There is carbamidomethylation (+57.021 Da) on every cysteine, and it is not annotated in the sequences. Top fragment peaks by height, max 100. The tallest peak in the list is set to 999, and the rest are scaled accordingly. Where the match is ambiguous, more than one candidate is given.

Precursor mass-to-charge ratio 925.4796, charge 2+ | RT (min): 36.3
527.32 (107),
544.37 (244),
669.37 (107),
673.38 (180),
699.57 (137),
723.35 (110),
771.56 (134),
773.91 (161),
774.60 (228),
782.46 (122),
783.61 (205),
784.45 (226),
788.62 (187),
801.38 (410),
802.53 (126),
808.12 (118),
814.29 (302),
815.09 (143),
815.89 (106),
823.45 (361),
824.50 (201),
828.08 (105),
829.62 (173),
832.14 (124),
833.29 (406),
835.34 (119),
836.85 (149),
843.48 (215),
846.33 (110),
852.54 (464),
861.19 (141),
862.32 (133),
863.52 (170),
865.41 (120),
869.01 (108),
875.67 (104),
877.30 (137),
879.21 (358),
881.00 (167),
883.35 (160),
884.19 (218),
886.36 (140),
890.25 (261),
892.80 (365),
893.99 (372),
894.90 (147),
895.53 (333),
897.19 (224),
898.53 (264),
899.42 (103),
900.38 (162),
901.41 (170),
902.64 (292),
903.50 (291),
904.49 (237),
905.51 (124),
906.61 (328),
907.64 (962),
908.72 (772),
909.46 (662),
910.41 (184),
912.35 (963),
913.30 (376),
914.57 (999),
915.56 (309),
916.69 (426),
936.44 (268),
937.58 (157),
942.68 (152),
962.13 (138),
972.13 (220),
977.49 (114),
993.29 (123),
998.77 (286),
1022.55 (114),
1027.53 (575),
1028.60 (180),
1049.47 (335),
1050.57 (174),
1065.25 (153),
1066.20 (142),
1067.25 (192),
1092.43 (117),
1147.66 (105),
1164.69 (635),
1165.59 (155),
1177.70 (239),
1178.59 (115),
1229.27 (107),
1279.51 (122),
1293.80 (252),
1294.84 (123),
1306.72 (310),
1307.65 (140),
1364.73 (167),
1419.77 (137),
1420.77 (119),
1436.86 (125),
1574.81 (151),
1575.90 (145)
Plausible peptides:
* ANTQAAEHILQEIRQQ: 99%
Theoretical neutral mass: 1848.9442 Da | Mass error: +0.2 ppm | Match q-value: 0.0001 | Taxon: Staphylococcus aureus | Observed mass: 1848.945 Da | Stretches of unproven order: A1-N2, Q4-A5, R14-Q15
Labelled peaks: 544.37 y4, 673.38 y5, 801.38 y6, 914.57 y7, 1027.53 y8, 1164.69 y9, 1293.80 y10, 1364.73 y11, 782.46 y13²⁺, 833.29 y14²⁺, 823.45 b8, 936.44 b9, 1049.47 b10, 1177.70 b11, 1306.72 b12, 1419.77 b13, 852.54 b15²⁺, 527.32 y4-NH3, 784.45 y6-NH3, 1147.66 y9-NH3, 669.37 b7-NH3, 916.69 parent-H2O²⁺, 802.53 y6 iso1, 824.50 b8 iso1, 915.56 y7 iso1, 937.58 b9 iso1, 1028.60 y8 iso1, 1050.57 b10 iso1, 1165.59 y9 iso1, 1178.59 b11 iso1, 1294.84 y10 iso1, 1307.65 b12 iso1, 1420.77 b13 iso1

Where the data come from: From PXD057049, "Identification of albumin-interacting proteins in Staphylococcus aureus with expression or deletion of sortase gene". The sample is from Staphylococcus aureus. Conditions of this sample: genotype: wild type; treatment: albumin bait; extract: albumin pull-down. Peptides were produced with trypsin as the protease. Instrument used: LTQ Orbitrap Elite. Fragmentation used: CID. Fragment m/z values are accurate only to about 0.5.